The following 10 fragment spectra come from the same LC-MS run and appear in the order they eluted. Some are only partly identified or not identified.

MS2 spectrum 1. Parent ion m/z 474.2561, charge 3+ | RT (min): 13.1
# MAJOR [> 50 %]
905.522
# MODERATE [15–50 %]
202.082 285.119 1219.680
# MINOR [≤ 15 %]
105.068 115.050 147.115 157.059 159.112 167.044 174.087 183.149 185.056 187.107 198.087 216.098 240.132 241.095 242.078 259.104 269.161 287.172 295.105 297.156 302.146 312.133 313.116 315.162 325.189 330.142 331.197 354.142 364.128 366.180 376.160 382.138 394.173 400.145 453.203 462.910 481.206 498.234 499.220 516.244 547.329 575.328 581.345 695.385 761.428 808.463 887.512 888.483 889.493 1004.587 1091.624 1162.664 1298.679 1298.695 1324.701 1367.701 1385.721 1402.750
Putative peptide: SNGASVPLNIHPSK, moderate, 75% / SNGASVPINIHPSK, very low, 20%
Labelled peaks, assuming the first:
147.115: y1
331.197: y3
581.345: y5
695.385: y6
808.463: y7
905.522: y8
1004.587: y9
1091.624: y10
1162.664: y11
1219.680: y12
202.082: b2
259.104: b3
330.142: b4
516.244: b6
887.512: y8-H2O
888.483: y8-NH3
185.056: b2-NH3
241.095: b3-H2O
242.078: b3-NH3
312.133: b4-H2O
313.116: b4-NH3
400.145: b5-NH3
498.234: b6-H2O
499.220: b6-NH3
174.087: a2
302.146: a4
159.112: int(SV-CO)
187.107: int(SV)
198.087: int(GAS-H2O)
216.098: int(GAS)
325.189: int(PLN)
575.328: int(PLNIH)

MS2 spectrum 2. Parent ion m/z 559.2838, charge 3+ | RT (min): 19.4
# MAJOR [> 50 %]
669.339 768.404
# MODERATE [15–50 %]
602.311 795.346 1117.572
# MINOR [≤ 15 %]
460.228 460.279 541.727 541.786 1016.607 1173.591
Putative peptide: HVVFGEVIEGM[+15.9949]DTVK, low, 60%
Labelled peaks:
795.346: y7
669.339: b6
768.404: b7
602.311: y6-CH4SO

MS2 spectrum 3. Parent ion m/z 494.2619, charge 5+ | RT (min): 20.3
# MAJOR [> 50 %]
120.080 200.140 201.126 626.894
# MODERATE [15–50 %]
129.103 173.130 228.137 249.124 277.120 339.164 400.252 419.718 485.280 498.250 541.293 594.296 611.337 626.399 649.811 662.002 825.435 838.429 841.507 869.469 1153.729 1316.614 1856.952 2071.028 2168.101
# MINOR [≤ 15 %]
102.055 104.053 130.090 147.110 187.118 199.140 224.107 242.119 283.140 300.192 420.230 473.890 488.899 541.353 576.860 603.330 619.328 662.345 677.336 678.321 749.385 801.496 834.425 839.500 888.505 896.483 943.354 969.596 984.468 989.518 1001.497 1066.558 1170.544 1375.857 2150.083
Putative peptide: SIVPSGASTGIHEALELRDGDKSK, high, 90%
Labelled peaks:
147.110: y1
749.385: y13++
834.425: y15++
619.328: y17+++
662.002: y19+++
2071.028: y20
2168.101: y21
201.126: b2
300.192: b3
541.293: b6
129.103: y1-H2O
825.435: y15-H2O++
2150.083: y21-H2O
173.130: a2
102.055: immonium E

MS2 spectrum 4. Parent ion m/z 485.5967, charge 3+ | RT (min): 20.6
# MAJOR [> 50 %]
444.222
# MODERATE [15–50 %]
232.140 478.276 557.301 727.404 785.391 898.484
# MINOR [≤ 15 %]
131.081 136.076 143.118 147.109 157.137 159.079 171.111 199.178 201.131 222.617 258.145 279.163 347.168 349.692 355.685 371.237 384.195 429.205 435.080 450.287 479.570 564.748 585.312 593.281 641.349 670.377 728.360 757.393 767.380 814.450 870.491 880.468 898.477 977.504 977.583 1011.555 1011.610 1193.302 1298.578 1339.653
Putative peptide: HIGVAYSGLLPDGR, very high, 99%
Labelled peaks:
232.140: y2
347.168: y3
444.222: y4
222.617: y4++
557.301: y5
670.377: y6
727.404: y7
814.450: y8
977.504: y9
478.276: b5
641.349: b6
728.360: b7
785.391: b8
898.477: b9
1011.555: b10
355.685: b7-H2O++
767.380: b8-H2O
384.195: b8-H2O++
880.468: b9-H2O
757.393: a8
143.118: int(IG-CO)
171.111: int(IG)
258.145: int(SGL)
136.076: immonium Y

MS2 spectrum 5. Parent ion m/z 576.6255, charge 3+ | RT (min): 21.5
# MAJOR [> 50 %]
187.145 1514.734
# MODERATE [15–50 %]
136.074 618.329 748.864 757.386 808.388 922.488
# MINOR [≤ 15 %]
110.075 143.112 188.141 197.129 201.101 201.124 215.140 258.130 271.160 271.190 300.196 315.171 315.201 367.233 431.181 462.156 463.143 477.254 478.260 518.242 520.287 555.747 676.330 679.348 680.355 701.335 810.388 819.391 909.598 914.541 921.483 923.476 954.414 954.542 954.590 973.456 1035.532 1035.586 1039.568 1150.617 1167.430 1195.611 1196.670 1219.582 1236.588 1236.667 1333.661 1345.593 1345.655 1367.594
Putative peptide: TIYDSNLIEFDNKR, high, 90%
Labelled peaks:
679.348: y5
808.388: y6
921.483: y7
618.329: y10++
215.140: b2
258.130: y4-NH3++
1333.661: y11-NH3
748.864: y12-NH3++
197.129: b2-H2O
187.145: a2
136.074: immonium Y

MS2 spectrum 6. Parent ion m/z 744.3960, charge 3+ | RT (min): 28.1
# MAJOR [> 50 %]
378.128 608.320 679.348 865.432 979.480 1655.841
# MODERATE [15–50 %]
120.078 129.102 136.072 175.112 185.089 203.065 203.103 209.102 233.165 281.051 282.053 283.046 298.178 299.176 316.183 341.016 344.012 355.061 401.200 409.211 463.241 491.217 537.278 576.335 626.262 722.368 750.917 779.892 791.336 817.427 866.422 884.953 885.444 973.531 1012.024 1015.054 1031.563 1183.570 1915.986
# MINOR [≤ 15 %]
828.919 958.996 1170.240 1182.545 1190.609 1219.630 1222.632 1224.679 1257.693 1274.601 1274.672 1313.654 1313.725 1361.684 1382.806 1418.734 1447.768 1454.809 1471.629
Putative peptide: TTLFIPGFDHAGIATQSVVEK, high, 90%
Labelled peaks:
1031.563: y10
779.892: y15++
1655.841: y16
884.953: y17++
1915.986: y18
1015.054: y19++
203.103: b2
316.183: b3
576.335: b5
129.102: y1-H2O
1222.632: y12-NH3
185.089: b2-H2O
298.178: b3-H2O
120.078: immonium F

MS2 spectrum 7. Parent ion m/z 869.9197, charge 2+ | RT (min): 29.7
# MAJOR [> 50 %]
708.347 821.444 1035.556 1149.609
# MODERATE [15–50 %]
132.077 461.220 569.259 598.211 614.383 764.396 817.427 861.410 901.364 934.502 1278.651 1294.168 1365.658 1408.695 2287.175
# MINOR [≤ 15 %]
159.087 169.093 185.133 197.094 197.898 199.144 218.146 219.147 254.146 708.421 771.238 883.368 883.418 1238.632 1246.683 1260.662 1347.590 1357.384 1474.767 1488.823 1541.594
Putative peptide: VNC[+57.0215]SENTLLGEFDLK, high, 90%
Labelled peaks:
708.347: y6
821.444: y7
934.502: y8
1035.556: y9
1149.609: y10
1278.651: y11
1365.658: y12
1260.662: y11-H2O
197.094: b2-NH3
901.364: b8-NH3
1347.590: b12-NH3
861.410: p-NH3++

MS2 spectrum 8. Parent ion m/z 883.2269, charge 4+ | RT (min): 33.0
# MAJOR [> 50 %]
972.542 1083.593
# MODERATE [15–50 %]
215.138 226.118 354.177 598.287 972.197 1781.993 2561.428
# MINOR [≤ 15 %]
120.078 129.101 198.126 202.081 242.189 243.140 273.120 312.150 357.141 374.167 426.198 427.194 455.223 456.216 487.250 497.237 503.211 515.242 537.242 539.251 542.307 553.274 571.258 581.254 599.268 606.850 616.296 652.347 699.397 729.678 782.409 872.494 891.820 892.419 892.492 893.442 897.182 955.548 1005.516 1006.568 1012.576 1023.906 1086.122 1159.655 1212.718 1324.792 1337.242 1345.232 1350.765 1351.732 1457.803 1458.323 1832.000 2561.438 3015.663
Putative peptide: ELSNATPQQPFFFLKPSSSVLKPNSGPFLVPR, high, 90%
Labelled peaks:
872.494: y8
1083.593: y10
542.307: y10++
1324.792: y12
1781.993: y17
955.548: y18++
2561.428: y23
1345.232: y24++
897.182: y24+++
1457.803: y26++
972.197: y26+++
3015.663: y27
515.242: b5
616.296: b6
312.150: b3-H2O
426.198: b4-H2O
497.237: b5-H2O
598.287: b6-H2O
599.268: b6-NH3
215.138: a2
487.250: a5
202.081: int(SN)
226.118: int(PQ)
273.120: int(SNA)
354.177: int(PQQ)
374.167: int(SNAT)
455.223: int(TPQQ)
652.347: int(PFFFL)
120.078: immonium F

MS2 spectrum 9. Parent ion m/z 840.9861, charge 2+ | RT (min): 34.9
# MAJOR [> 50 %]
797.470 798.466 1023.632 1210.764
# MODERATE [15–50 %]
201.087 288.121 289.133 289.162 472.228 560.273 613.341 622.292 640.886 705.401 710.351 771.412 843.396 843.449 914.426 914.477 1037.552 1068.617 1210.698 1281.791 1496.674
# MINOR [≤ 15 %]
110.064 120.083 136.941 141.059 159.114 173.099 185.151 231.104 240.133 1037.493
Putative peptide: ATDLASVLLLASLHTR, high, 90%
Labelled peaks:
613.341: y5
797.470: y7
1023.632: y9
640.886: y12++
288.121: b3
771.412: b8
1068.617: b11

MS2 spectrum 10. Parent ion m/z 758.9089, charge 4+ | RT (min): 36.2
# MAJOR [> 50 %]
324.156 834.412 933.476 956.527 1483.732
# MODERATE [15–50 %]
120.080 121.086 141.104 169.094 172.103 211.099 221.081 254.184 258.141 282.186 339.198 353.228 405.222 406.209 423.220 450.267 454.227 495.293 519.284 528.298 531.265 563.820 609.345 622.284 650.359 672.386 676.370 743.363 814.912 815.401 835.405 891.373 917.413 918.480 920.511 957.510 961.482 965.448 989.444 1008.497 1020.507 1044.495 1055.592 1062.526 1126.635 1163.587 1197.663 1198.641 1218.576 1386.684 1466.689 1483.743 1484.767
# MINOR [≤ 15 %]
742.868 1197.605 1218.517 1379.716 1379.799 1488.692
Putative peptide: LVGNPQLSFVAAPALAPPEVQVDAELMQK, high, 90%
Labelled peaks:
406.209: y3
834.412: y7
933.476: y8
531.265: y9++
1386.684: y12
1483.743: y13
918.480: y17++
609.345: b6
956.527: b9
1055.592: b10
1126.635: b11
1197.663: b12
258.141: y2-NH3
1044.495: y9-NH3
324.156: int(PPE)
454.227: int(PEVQ)
120.080: immonium F

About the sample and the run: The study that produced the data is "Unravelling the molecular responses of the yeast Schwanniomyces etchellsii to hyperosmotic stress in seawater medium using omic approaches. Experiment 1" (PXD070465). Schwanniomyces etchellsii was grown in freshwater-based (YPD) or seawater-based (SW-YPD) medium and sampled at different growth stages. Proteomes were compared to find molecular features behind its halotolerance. Sample conditions: organism: Schwanniomyces etchellsii; strain: CECT 11406; material: yeast cells. Protease for the digest: trypsin. The measurements were made on TripleTOF 6600+.